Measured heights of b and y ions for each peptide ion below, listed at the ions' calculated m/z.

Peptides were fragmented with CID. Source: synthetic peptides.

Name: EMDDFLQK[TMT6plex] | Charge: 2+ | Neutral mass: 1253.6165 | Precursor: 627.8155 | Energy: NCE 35
n,mass,abundance,annotation
1,261.09,3,b2+
2,376.28,100,y1+
3,382.75,2,y4++
4,440.26,1,y5++
5,491.14,8,b4+
6,497.77,5,y6++
7,504.33,91,y2+
8,563.29,7,y7++
9,617.42,47,y3+
10,638.21,7,b5+
11,751.30,26,b6+
12,764.49,11,y4+
13,879.51,35,y5+
14,994.54,8,y6+
//

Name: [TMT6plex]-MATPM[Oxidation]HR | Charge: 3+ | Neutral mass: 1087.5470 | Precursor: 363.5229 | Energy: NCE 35
n,mass,abundance,annotation
1,156.59,2,y2++
2,175.12,10,y1+
3,230.11,2,y3++
4,278.64,100,y4++
5,312.18,20,y2+
6,329.16,6,y5++
7,432.25,41,b2+
8,457.72,8,b6++
9,459.21,16,y3+
10,533.30,61,b3+
11,556.27,54,y4+
12,777.38,2,b5+
//

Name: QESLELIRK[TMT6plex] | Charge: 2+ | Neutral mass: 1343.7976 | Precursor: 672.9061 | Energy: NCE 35
n,mass,abundance,annotation
1,258.11,1,b2+
2,376.28,7,y1+
3,444.30,1,y5++
4,485.27,3,b8++
5,544.36,27,y7++
6,587.27,1,b5+
7,608.88,100,y8++
8,645.46,14,y3+
9,813.44,1,b7+
10,969.54,2,b8+
11,1087.70,1,y7+
12,1216.75,8,y8+
//

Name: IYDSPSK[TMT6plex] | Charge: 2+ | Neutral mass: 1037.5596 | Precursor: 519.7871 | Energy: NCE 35
n,mass,abundance,annotation
1,277.15,20,b2+
2,324.20,5,y4++
3,376.28,7,y1+
4,381.71,1,y5++
5,392.18,18,b3+
6,463.31,15,y2+
7,479.21,49,b4+
8,560.36,100,y3+
9,576.27,2,b5+
10,647.39,27,y4+
11,663.30,2,b6+
12,762.42,53,y5+
13,925.48,1,y6+
//

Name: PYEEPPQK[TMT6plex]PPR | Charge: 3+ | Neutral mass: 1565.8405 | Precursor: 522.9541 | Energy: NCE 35
n,mass,abundance,annotation
1,175.12,2,y1+
2,261.12,12,b2+
3,363.74,2,y4++
4,369.22,4,y3+
5,390.17,7,b3+
6,427.77,2,y5++
7,476.30,18,y6++
8,589.35,23,y8++
9,599.82,2,b8++
10,616.26,2,b5+
11,648.35,1,b9++
12,653.87,100,y9++
13,726.48,1,y4+
14,735.40,39,y10++
//